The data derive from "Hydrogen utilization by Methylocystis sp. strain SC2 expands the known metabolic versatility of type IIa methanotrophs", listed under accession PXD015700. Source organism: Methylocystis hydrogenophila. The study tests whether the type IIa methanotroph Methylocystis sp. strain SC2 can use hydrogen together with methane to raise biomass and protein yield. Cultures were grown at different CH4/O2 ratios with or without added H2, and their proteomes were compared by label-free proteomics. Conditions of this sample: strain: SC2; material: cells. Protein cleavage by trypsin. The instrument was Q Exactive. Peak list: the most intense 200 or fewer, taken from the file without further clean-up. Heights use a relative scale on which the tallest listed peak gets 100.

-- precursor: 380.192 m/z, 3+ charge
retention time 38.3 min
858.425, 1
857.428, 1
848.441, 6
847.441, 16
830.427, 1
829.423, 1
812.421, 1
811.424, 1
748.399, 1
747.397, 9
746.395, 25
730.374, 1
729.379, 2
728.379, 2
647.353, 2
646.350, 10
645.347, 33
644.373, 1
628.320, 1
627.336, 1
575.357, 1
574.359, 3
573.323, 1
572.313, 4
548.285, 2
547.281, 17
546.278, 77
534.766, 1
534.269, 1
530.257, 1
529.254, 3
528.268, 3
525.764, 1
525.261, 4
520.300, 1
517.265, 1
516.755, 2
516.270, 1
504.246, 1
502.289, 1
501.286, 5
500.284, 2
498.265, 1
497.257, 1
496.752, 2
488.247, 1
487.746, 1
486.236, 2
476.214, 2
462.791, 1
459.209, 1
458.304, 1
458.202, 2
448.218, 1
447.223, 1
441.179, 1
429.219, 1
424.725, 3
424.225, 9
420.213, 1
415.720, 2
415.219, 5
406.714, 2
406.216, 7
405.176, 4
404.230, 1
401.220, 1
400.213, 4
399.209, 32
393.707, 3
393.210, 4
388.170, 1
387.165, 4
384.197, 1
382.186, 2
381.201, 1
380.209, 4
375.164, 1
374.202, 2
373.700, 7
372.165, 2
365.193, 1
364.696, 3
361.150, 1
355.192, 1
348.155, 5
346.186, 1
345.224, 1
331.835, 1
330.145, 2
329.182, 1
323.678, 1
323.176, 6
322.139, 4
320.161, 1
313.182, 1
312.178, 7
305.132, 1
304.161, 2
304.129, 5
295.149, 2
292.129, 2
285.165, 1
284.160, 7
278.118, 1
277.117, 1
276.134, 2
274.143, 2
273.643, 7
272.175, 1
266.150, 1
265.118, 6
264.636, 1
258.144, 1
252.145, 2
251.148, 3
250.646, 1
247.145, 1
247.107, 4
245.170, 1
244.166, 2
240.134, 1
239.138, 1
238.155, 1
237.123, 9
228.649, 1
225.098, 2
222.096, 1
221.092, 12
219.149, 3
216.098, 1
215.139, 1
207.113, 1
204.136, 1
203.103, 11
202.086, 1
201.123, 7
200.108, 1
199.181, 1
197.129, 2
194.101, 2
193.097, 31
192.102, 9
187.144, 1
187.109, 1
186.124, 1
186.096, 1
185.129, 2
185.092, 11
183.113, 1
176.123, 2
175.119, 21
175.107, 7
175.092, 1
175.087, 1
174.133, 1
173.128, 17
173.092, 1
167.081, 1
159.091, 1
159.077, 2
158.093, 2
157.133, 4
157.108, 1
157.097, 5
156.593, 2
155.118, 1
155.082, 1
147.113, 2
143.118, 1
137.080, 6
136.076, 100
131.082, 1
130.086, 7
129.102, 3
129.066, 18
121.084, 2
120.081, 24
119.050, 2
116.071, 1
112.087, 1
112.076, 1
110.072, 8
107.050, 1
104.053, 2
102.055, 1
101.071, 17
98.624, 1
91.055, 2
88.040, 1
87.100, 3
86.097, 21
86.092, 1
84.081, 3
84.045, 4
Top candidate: AGYTTVFSHR, 99%
PTMs: none
Molecular formula: C51H75N15O15
Bond coverage: 9 of 9
Protein: Enolase (eno, A0A3G8M187)
Location: 357-366
Measured neutral mass: 1137.554 Da
Fragment matches:
- 175.119: y(1) +R
- 312.178: y(2) +H
- 156.593: y(2)(2+)
- 399.209: y(3) +S
- 200.108: y(3)(2+)
- 546.278: y(4) +F
- 273.643: y(4)(2+)
- 645.347: y(5) +V
- 323.176: y(5)(2+)
- 746.395: y(6) +T
- 373.700: y(6)(2+)
- 847.441: y(7) +T
- 424.225: y(7)(2+)
- 534.269: y(9)(2+) +GY
- 129.066: b(2) +AG
- 292.129: b(3) +Y
- 157.108: y(1)-H2O
- 158.093: y(1)-NH3
- 295.149: y(2)-NH3
- 381.201: y(3)-H2O
- 382.186: y(3)-NH3
- 528.268: y(4)-H2O
- 529.254: y(4)-NH3
- 264.636: y(4)-H2O(2+)
- 627.336: y(5)-H2O
- 628.320: y(5)-NH3
- 728.379: y(6)-H2O
- 364.696: y(6)-H2O(2+)
- 415.219: y(7)-H2O(2+)
- 496.752: y(8)-H2O(2+)
- 525.261: y(9)-H2O(2+)
- 375.164: b(4)-H2O
- 476.214: b(5)-H2O
- 101.071: a(2)
- 173.128: int TV-CO
- 175.107: int TT-CO
- 183.113: int TV-H2O
- 185.092: int TT-H2O
- 193.097: int GY-CO
- 201.123: int TV
- 203.103: int TT
- 219.149: int VF-CO
- 221.092: int GY
- 225.098: int SH
- 237.123: int YT-CO
- 247.107: int YT-H2O
- 247.145: int VF
- 265.118: int YT
- 304.129: int GYT-H2O
- 322.139: int GYT
- 372.165: int FSH
- 110.072: H immonium
- 112.087: R-NH3 immonium
- 120.081: F immonium
- 136.076: Y immonium
- 121.084: F immonium iso1
- 137.080: Y immonium iso1
- 174.133: int TV-CO iso1
- 176.123: y(1) iso1
- 186.096: int TT-H2O iso1
- 194.101: int GY-CO iso1
- 222.096: int GY iso1
- 274.143: y(4)(2+) iso1
- 305.132: int GYT-H2O iso1
- 313.182: y(2) iso1
- 323.678: y(5)(2+) iso1
- 374.202: y(6)(2+) iso1
- 400.213: y(3) iso1
- 401.220: y(3) iso2
- 415.720: y(7)-H2O(2+) iso1
- 424.725: y(7)(2+) iso1
- 497.257: y(8)-H2O(2+) iso1
- 525.764: y(9)-H2O(2+) iso1
- 530.257: y(4)-NH3 iso1
- 534.766: y(9)(2+) iso1
- 547.281: y(4) iso1
- 548.285: y(4) iso2
- 646.350: y(5) iso1
- 647.353: y(5) iso2
- 747.397: y(6) iso1
- 748.399: y(6) iso2
- 848.441: y(7) iso1